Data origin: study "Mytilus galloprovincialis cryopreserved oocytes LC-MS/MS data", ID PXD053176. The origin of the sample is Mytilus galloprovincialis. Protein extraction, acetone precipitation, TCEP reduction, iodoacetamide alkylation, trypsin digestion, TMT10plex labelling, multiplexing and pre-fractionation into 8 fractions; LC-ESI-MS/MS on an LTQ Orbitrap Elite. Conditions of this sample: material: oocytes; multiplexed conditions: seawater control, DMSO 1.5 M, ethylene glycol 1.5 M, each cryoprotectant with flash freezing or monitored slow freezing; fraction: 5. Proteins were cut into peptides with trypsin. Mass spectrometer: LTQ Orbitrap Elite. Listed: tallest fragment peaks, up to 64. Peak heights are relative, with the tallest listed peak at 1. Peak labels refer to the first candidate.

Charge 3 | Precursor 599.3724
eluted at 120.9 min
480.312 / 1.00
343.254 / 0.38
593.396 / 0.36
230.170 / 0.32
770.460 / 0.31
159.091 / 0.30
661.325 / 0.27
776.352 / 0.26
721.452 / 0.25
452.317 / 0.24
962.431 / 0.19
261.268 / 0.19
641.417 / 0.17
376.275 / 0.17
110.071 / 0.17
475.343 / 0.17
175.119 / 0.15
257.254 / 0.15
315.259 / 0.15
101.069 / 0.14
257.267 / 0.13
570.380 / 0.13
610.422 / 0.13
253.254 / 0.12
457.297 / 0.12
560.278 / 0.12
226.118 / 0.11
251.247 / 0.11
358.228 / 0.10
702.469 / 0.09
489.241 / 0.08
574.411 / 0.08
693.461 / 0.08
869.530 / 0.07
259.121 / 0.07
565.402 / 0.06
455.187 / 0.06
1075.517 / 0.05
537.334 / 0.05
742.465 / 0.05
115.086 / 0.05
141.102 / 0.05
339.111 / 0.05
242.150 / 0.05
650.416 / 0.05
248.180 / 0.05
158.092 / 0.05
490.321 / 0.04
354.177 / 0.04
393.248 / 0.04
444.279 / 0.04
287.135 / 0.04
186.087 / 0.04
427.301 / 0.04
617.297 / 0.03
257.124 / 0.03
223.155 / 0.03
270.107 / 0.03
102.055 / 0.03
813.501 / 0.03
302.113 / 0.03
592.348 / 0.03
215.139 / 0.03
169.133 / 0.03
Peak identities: 376.275 -> y(1), 475.343 -> y(2), 574.411 -> y(3), 702.469 -> y(4), 358.228 -> b(1), 457.297 -> b(2), 570.380 -> b(3), 641.417 -> b(4), 770.460 -> b(5), 869.530 -> b(6), 813.501 -> y(5)-NH3, 742.465 -> a(5), 101.069 -> imm(Q), 102.055 -> imm(E), 230.170 -> whole tag
Shortlist: {"[+229.1629]-QVLAEVPQQVVK[+229.1629]": "near certain"}
Chemical formula: C76[13C]8H144N18[15N]2O22
Precursor error: -1.1 ppm
Matched intensity: 25%
Bond coverage: 10 of 11
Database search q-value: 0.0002
Protein match: Copine-3 (MGAL_10B054994, A0A8B6HA48)
Location: 520-531
Taxon: Mytilus galloprovincialis
Precursor neutral mass: 1795.095 Da